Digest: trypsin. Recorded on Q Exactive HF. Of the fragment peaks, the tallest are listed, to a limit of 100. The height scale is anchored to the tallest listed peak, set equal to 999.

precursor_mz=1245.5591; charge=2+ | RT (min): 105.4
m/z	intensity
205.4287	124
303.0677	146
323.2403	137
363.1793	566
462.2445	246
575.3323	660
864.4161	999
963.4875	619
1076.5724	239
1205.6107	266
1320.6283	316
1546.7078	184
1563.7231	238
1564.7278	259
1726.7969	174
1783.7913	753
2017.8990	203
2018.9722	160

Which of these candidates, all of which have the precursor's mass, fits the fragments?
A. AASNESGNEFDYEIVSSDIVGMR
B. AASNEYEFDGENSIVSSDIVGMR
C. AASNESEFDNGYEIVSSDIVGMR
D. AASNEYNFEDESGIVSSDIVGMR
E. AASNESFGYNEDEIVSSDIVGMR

Answer: E (AASNESFGYNEDEIVSSDIVGMR). The counts of b and y ions that match are 8 for A, 7 for B, 8 for C, 7 for D and 12 for E.

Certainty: high
Ion assignments: y(8) at 864.4161, y(16) at 1783.7913, y(5) at 575.3323, y(9) at 963.4875, y(3) at 363.1793, y(12) at 1320.6283, y(11) at 1205.6107, y(14) isotope at 1564.7278, y(4) at 462.2445, y(10) at 1076.5724, y(14) at 1563.7231, y(18) at 2017.8990, y(14)-NH3 at 1546.7078, y(15) at 1726.7969